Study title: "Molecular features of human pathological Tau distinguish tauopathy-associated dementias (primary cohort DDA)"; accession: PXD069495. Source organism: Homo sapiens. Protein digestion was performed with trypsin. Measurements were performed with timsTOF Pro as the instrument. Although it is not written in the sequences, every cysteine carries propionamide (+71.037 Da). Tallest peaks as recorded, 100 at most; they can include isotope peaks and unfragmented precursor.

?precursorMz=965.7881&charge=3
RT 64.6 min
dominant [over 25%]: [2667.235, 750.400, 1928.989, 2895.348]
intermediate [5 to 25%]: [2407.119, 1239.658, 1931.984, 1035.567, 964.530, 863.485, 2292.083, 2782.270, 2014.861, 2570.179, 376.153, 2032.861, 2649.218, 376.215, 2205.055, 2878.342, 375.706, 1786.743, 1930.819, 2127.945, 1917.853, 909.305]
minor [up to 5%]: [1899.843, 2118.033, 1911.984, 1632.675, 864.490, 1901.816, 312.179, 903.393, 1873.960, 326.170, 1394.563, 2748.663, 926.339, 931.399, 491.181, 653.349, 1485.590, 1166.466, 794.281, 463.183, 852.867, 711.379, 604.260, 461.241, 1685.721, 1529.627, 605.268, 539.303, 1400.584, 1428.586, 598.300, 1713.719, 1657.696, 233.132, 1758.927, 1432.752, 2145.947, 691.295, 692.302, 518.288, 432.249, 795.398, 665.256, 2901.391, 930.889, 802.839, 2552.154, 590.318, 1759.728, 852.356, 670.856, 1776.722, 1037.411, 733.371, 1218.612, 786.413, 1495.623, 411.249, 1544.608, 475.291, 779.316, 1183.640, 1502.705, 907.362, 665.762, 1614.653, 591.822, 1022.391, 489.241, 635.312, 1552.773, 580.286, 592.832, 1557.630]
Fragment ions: y23 = 2667.235 | y6 = 750.400 | prec = 2895.348 | y21 = 2407.119 | y11 = 1239.658 | y9 = 1035.567 | y7 = 863.485 | y20 = 2292.083 | y24 = 2782.270 | b18-18 = 2014.861 | y22 = 2570.179 | int DPY = 376.153 | b18 = 2032.861 | y23-18 = 2649.218 | y19 = 2205.055 | y6(2+) = 375.706 | b19-18 = 2127.945 | y18 = 2118.033 | y7 iso1 = 864.490 | y2 = 312.179 | y16 = 1873.960 | b3 = 326.170 | b12 = 1394.563 | b16(2+) iso1 = 931.399 | int DPYD = 491.181 | y5 = 653.349 | int PYDS = 463.183 | b5 = 604.260 | a4 = 461.241 | a15 = 1685.721 | a13 = 1529.627 | y4 = 539.303 | b15 = 1713.719 | y15 = 1758.927 | b19 = 2145.947 | b6 = 691.295 | y9(2+) = 518.288 | y7(2+) = 432.249 | b16(2+) = 930.889 | y22-18 = 2552.154 | y6-17 = 733.371 | y3 = 411.249 | b13(2+) = 779.316 | b8 = 907.362 | y10(2+) = 591.822 | b9 = 1022.391 | b4 = 489.241 | b13 = 1557.630
Sequence: LDPYDSSEDDKEYVGFATLPNQVHR
Confidence: 0.99
Mods: none | Molecular formula: C127H187N33O45 | Calculated mass: 2894.3359 Da | Error: +2.3 ppm | Explained intensity: 66% | Bond coverage: 21 of 24 | From protein: Septin-4 (SEPTIN4, O43236) | Position in protein: 112-136 | Measured neutral mass: 2894.342 Da | Residues the ladder does not order: K11-E12, A17-T18, H24-R25